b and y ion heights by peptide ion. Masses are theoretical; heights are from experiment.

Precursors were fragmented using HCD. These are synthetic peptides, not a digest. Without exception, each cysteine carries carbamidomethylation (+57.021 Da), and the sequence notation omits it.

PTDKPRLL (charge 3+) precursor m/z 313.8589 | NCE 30
    132.102:50 (y1)
    199.108:50 (b2)
    245.186:20 (y2)
    249.674:40 (y4^2+)
    313.721:70 (y5^2+)
    314.135:50 (b3)
    348.195:40 (b6^2+)
    371.235:30 (y6^2+)
    401.287:110 (y3)
    421.758:70 (y7^2+)
    442.230:10 (b4)
    498.340:1000 (y4)
    626.435:170 (y5)
    741.462:60 (y6)

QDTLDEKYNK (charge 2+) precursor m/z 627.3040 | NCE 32
    147.113:370 (y1)
    244.093:490 (b2)
    261.156:510 (y2)
    341.182:20 (y5^2+)
    345.140:210 (b3)
    398.695:70 (y6^2+)
    424.219:480 (y3)
    455.237:130 (y7^2+)
    458.225:30 (b4)
    505.761:280 (y8^2+)
    552.314:330 (y4)
    554.251:150 (b9^2+)
    563.275:90 (y9^2+)
    573.251:40 (b5)
    681.357:560 (y5)
    702.294:30 (b6)
    796.384:1000 (y6)
    830.389:20 (b7)
    909.468:300 (y7)
    1010.515:480 (y8)
    1107.495:80 (b9)
    1125.542:180 (y9)

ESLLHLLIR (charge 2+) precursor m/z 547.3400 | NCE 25
    175.119:340 (y1)
    217.082:180 (b2)
    288.203:210 (y2)
    326.219:590 (y5^2+)
    330.166:590 (b3)
    382.761:420 (y6^2+)
    401.287:340 (y3)
    439.303:650 (y7^2+)
    443.250:120 (b4)
    482.819:580 (y8^2+)
    514.371:590 (y4)
    580.309:210 (b5)
    651.430:1000 (y5)
    693.393:110 (b6)
    764.514:320 (y6)
    806.477:70 (b7)
    877.598:70 (y7)
    919.561:80 (b8)

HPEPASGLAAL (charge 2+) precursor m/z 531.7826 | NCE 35
    132.102:330 (y1)
    203.139:310 (y2)
    235.119:110 (b2)
    274.176:30 (y3)
    338.656:40 (b7^2+)
    364.162:70 (b3)
    395.198:120 (b8^2+)
    430.717:30 (b9^2+)
    532.251:40 (b5)
    619.283:30 (b6)
    676.305:1000 (b7)
    789.389:720 (b8)
    860.426:410 (b9)
    931.463:130 (b10)

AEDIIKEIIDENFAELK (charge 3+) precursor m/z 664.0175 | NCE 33
    147.113:430 (y1)
    201.087:930 (b2)
    260.197:450 (y2)
    316.114:810 (b3)
    389.239:200 (y3)
    429.198:380 (b4)
    460.277:380 (y4)
    542.282:190 (b5)
    607.345:380 (y5)
    670.377:60 (b6)
    721.388:410 (y6)
    724.885:290 (y12^2+)
    781.427:250 (y13^2+)
    799.420:710 (b7)
    837.969:110 (y14^2+)
    850.430:350 (y7)
    895.483:330 (y15^2+)
    912.504:550 (b8)
    965.457:1000 (y8)
    1025.588:80 (b9)
    1078.542:390 (y9)
    1140.615:50 (b10)
    1191.626:160 (y10)
    1320.668:240 (y11)
    1448.763:80 (y12)